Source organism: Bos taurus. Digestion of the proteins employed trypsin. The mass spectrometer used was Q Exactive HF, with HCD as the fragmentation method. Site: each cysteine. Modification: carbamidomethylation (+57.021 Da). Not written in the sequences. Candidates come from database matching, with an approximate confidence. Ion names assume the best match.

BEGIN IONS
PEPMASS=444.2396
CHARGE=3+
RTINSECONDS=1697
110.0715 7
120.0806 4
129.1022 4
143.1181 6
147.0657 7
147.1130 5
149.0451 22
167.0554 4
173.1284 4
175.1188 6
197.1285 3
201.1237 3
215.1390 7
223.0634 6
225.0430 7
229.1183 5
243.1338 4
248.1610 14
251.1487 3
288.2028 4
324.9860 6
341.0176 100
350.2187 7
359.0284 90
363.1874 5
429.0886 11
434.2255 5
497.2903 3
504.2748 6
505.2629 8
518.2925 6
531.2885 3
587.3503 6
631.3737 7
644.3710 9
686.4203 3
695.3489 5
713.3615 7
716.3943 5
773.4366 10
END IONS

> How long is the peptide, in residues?
12 residues long.

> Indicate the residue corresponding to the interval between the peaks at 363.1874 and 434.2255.
The spacing of 71.0381 matches alanine (A), whose residue mass is 71.0371.

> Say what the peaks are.
110.07,immonium H
120.08,immonium F
129.10,y1-H2O
147.11,y1
248.16,y2
350.22,b3
363.19,y3
434.23,y4
497.29,b4
505.26,y5
695.35,b6-H2O
713.36,b6

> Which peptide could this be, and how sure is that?
VLHFSEIAAN(+0.98)TK [99%]

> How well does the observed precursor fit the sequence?
Calculation gives m/z 444.2382, hence an error of +3.1 ppm.